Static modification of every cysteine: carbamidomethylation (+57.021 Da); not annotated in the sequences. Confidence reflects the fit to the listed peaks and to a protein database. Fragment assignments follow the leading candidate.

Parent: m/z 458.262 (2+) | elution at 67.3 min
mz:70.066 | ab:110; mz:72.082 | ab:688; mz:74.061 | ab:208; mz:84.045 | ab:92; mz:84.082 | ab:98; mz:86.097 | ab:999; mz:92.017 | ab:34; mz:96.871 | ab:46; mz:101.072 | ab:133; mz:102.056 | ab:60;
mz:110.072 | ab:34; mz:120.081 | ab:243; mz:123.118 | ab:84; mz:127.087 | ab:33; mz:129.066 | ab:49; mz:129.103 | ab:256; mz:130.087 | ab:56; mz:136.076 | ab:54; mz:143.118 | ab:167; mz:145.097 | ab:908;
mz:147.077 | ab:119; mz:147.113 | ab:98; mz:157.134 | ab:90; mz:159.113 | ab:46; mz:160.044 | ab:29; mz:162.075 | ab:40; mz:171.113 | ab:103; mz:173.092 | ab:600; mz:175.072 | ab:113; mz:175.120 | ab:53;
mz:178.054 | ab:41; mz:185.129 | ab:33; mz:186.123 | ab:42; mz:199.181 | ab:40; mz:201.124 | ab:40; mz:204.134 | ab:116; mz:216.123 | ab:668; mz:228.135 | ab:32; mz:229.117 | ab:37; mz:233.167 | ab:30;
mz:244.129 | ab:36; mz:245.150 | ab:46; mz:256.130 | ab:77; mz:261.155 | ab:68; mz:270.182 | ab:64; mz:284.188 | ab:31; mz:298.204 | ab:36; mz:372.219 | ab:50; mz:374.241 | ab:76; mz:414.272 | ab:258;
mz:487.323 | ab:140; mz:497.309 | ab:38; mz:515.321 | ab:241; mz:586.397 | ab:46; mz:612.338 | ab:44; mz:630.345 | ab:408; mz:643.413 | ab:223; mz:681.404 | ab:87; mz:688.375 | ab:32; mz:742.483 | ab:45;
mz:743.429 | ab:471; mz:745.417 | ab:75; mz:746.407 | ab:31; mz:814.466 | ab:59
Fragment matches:
86.097  L/I immonium
145.097  a2+
173.092  b2+
743.429  y7+
630.345  y6+
414.272  y4+
129.103  y1-H2O+
515.321  y5+
74.061  a1+
143.118  int LG-CO
204.134  y2+
70.066  P immonium
171.113  int LG
84.082  K-NH3 immonium
147.113  y1+
157.134  int AI-CO
814.466  y8+
130.087  y1-NH3+
372.219  y7++
612.338  y6-H2O+
186.123  y2-H2O+
201.124  int ID-CO
497.309  y5-H2O+
229.117  int ID
185.129  int AI
Call: TAIDTPLGK
Estimated probability: 0.99
Close rivals: -
PTMs: none
Elemental formula: C40H70N10O14
Calculated monoisotopic mass: 914.5073 Da
Bond coverage: 7 of 8
Protein: Pentafunctional AROM polypeptide (ARO1, P08566)
Location: 148-156
Protein's organism: Saccharomyces cerevisiae
Precursor neutral mass: 914.509 Da
Order not fixed by the main ion series: P6-L7

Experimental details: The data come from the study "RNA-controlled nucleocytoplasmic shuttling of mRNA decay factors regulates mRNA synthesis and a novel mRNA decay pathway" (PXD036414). The analysed material came from Saccharomyces cerevisiae. Sample conditions: treatment: anti-FLAG pull-down (bait Xrn1-FLAG); extract: SDS-PAGE in-gel tryptic digest. Peptides were generated by digestion with trypsin. Acquisition details: instrument Q Exactive, fragmentation HCD.